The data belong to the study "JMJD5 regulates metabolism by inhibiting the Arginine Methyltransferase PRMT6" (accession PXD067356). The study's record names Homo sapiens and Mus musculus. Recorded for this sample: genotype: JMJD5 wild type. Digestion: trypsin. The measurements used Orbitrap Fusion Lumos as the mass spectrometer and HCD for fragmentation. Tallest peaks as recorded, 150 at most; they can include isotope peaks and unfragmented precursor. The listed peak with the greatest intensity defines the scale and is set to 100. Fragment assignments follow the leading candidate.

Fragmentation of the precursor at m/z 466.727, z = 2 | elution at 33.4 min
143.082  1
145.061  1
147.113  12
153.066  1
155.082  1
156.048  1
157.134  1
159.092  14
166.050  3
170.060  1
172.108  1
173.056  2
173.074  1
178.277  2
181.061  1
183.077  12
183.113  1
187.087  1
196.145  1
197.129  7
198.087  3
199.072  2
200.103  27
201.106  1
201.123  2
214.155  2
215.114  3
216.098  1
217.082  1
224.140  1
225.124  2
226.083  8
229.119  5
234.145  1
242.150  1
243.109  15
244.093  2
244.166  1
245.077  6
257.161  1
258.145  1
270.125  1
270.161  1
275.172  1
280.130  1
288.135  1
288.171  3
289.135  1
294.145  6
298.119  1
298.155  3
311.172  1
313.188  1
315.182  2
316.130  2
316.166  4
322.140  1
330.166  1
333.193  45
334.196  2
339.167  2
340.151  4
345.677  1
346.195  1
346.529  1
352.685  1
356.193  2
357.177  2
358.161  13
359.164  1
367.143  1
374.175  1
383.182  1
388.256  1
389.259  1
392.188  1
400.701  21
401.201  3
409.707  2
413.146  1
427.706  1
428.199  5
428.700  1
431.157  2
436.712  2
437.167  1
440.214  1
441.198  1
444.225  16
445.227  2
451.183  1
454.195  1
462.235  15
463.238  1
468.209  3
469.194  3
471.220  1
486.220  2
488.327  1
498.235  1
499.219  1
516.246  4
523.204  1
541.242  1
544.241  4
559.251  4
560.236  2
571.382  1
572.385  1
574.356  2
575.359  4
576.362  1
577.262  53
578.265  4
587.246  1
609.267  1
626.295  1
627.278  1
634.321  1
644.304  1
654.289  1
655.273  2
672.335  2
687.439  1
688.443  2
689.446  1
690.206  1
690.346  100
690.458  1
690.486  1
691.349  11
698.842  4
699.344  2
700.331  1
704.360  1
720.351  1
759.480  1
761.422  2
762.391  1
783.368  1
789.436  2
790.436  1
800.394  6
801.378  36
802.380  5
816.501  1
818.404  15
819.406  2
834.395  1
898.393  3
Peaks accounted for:
y1 147.113
y2 333.193
y3 462.235
y4 577.262
y5 690.346
y5++ 345.677
y6 818.404
y6++ 409.707
b2 243.109
b3 356.193
b4 471.220
y2-H2O 315.182
y2-NH3 316.166
y3-H2O 444.225
y4-H2O 559.251
y4-NH3 560.236
y4-H2O++ 280.130
y5-H2O 672.335
y6-H2O 800.394
y6-NH3 801.378
y6-H2O++ 400.701
b2-NH3 226.083
b3-NH3 339.167
b4-NH3 454.195
a2 215.114
internal LD-CO 201.123
internal QL-CO 214.155
internal DE-CO 217.082
internal LD 229.119
internal QL 242.150
internal DE 245.077
internal EW-CO 288.135
internal EW-H2O 298.119
internal EW 316.130
internal LDE-H2O 340.151
internal QLD 357.177
internal LDE 358.161
internal DEW-H2O 413.146
internal DEW 431.157
internal QLDE 486.220
internal LDEW 544.241
immonium W 159.092
y2 M+1 334.196
internal LDE M+1 359.164
y6-H2O++ M+1 401.201
y3-H2O M+1 445.227
y3 M+1 463.238
y4 M+1 578.265
y5 M+1 691.349
y6-NH3 M+1 802.380
y6 M+1 819.406
Best candidate: (carb)-AQLDEWK, good, 85%
Elemental formula: C41H61N11O14; Calculated monoisotopic mass: 931.4399 Da; Explained intensity: 73%; Bond coverage: 6 of 6; Neutral mass: 931.439 Da; Residues whose order the peaks leave open: none